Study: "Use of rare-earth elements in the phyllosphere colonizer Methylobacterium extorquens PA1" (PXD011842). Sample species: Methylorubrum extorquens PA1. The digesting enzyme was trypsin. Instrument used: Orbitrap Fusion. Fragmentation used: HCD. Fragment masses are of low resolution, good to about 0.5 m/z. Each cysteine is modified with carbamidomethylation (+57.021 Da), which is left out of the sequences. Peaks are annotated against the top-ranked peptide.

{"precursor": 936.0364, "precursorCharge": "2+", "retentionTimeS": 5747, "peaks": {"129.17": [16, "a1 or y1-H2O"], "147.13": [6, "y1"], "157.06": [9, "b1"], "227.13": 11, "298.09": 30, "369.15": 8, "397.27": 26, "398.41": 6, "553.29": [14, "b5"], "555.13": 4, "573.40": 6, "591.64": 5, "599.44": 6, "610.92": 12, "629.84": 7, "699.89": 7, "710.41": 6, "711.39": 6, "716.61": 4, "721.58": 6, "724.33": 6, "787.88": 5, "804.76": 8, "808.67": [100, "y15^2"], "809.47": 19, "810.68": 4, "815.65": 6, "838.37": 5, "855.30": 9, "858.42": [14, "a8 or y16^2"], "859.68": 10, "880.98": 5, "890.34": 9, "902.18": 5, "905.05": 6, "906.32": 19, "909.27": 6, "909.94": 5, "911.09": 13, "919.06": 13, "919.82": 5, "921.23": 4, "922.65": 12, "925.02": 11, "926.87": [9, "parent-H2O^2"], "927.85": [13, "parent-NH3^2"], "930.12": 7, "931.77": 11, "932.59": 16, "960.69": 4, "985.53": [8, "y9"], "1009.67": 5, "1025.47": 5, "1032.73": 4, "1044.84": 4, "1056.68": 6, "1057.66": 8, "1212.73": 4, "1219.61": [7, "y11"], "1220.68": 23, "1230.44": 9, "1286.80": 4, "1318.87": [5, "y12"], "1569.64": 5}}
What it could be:
* (+43.01)-IVPEAVYAGIKDQIIAK - good
Formula: C86H143N21O25 | Monoisotopic mass: 1870.0564 Da | Error: +1.0 ppm | Backbone bonds with an ion: 6 of 16 | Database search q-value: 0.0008 | Observed mass: 1870.058 Da